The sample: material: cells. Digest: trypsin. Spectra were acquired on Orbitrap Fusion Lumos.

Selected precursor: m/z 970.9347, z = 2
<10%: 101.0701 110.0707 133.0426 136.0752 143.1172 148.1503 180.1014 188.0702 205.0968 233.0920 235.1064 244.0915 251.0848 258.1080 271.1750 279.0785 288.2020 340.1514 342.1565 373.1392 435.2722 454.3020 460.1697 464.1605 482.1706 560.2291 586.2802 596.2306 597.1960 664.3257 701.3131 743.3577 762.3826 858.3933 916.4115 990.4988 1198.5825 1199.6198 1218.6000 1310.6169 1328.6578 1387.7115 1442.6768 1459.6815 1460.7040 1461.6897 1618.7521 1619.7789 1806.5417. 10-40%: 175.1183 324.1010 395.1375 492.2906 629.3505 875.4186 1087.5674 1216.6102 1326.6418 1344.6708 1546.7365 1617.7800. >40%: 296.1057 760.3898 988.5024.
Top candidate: C(cam)YASDQEVLDMHGFLR (high, 99%)
Modified residues: carbamidomethylation on C1
Chemical formula: C83H125N23O27S2
Error: -0.4 ppm
Matched intensity: 81%
Backbone bonds with an ion: 14 of 15
Neutral mass: 1939.855 Da
Assigned peaks:
ion	m/z
y1	175.12
y2	288.20
y3	435.27
y4	492.29
y5	629.35
y6	760.39
y7	875.42
y8	988.50
y9	1087.57
y10	1216.61
y11	1344.67
y13	1546.74
y14	1617.78
b2	324.10
b3	395.14
b4	482.17
b5	597.20
y2-17	271.18
y6-17	743.36
y7-17	858.39
y11-17^2	664.33
y12-17	1442.68
b4-18	464.16
a1	133.04
a2	296.11
GF internal	205.10
YA internal	235.11
DQ internal	244.09
QE internal	258.11
HGF internal	342.16
SDQE internal	460.17
imm. Q	101.07
imm. H	110.07
imm. Y	136.08